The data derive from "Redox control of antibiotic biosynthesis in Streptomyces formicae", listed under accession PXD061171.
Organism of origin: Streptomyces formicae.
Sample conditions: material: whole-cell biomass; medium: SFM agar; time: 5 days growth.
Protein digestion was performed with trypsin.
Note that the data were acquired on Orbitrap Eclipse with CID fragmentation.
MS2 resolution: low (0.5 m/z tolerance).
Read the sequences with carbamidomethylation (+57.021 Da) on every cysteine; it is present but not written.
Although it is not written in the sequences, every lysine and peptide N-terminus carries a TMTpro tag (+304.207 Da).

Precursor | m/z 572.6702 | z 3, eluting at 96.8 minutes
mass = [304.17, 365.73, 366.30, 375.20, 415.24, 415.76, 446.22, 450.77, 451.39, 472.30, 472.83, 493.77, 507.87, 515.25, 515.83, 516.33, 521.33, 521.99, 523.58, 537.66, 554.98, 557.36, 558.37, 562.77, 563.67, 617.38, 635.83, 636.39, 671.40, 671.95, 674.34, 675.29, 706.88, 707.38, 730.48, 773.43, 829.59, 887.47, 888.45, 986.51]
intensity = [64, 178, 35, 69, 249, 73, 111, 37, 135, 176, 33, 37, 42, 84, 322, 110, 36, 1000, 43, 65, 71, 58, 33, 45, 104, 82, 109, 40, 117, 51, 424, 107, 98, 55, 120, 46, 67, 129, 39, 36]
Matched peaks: 304.17 = y2, 365.73 = b4²⁺, 375.20 = y3, 415.24 = b5²⁺, 446.22 = y4, 472.30 = b6²⁺, 493.77 = y9²⁺, 521.99 = b7²⁺, 557.36 = y5-H2O, 617.38 = b3, 635.83 = b9²⁺, 674.34 = y6, 675.29 = y6+i, 706.88 = b11²⁺, 730.48 = b4, 773.43 = y7, 829.59 = b5, 887.47 = y8, 888.45 = y8+i, 986.51 = y9
Ranked matches:
#1 AQLLVNVVEAAER | firm, 99%
Modified residues: only the fixed ones
Calculated mass: 1714.9902 Da
Precursor error: -0.8 ppm
Matched intensity: 68%
Bonds covered: 8 of 12
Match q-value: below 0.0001
Protein match: Bifunctional protein FolD (folD, A0ABY3WE65)
Protein positions: 269-281
Organism: Streptomyces formicae
Residues whose order the peaks leave open: A1-L3, V8-E9, E12-R13